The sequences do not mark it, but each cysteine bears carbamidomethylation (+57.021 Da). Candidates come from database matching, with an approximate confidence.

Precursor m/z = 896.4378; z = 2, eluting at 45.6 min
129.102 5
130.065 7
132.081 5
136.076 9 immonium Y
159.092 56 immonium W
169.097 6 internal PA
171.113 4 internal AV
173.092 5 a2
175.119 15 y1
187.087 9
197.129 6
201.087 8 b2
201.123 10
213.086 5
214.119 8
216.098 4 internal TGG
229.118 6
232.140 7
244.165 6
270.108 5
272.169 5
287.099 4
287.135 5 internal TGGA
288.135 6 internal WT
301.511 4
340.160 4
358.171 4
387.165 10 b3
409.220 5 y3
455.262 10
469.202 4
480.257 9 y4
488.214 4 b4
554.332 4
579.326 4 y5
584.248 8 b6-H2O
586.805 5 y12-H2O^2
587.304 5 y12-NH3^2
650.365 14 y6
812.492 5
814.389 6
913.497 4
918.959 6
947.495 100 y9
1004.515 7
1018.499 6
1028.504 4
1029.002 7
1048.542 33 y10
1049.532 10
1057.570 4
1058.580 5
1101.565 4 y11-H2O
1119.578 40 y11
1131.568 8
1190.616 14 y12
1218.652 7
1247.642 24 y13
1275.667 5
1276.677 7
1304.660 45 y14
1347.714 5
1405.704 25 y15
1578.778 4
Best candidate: EAWTGGAATPAEAVAAYR, probability 0.99
Modified residues: none
Formula: C79H118N22O26
Share of listed intensity explained: 68%
Backbone bonds with an ion: 13 of 17
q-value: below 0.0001
From protein: Leucine--tRNA ligase (leuS, A0ABY6I516)
Organism: Streptomyces peucetius

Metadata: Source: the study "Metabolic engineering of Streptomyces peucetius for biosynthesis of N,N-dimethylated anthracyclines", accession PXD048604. Sample source (organism): Streptomyces peucetius subsp. caesius. Protease used: trypsin. Acquisition details: instrument Q Exactive HF, fragmentation HCD.